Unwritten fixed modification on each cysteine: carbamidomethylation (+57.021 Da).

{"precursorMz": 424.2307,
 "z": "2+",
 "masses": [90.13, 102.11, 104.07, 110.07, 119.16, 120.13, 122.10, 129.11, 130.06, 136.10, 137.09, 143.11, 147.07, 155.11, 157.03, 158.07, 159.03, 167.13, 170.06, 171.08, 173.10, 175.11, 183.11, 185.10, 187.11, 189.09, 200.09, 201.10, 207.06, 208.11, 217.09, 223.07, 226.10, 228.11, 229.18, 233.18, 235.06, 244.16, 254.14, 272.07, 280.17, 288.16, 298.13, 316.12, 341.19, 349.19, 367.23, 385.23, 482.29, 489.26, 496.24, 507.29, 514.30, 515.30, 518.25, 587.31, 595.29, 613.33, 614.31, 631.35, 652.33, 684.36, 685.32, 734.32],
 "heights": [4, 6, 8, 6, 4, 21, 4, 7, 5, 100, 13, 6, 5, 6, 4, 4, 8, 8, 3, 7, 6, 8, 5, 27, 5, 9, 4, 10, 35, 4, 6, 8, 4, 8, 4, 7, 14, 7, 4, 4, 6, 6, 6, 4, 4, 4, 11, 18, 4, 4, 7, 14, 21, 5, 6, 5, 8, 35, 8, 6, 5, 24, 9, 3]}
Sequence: YAVESIR[+10.0083] (99%)
Elemental formula: C31[13C]6H60N6[15N]4O12 | Calculated mass: 846.4475 Da | Neutral mass: 846.447 Da
Peak annotations: 167.13 y1-H2O, 185.10 y1, 207.06 a2, 217.09 b2-H2O, 235.06 b2, 280.17 y2-H2O, 316.12 b3-H2O, 367.23 y3-H2O, 385.23 y3, 496.24 y4-H2O, 514.30 y4, 515.30 y4 M+1, 595.29 y5-H2O, 613.33 y5, 614.31 y5 M+1, 684.36 y6, 685.32 y6 M+1

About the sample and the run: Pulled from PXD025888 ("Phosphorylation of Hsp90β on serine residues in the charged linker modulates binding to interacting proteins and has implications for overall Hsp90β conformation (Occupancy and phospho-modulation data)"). The specimen is from Homo sapiens. Measurements were performed with Orbitrap Fusion as the instrument. The fragment scans are low resolution (about ±0.5 m/z).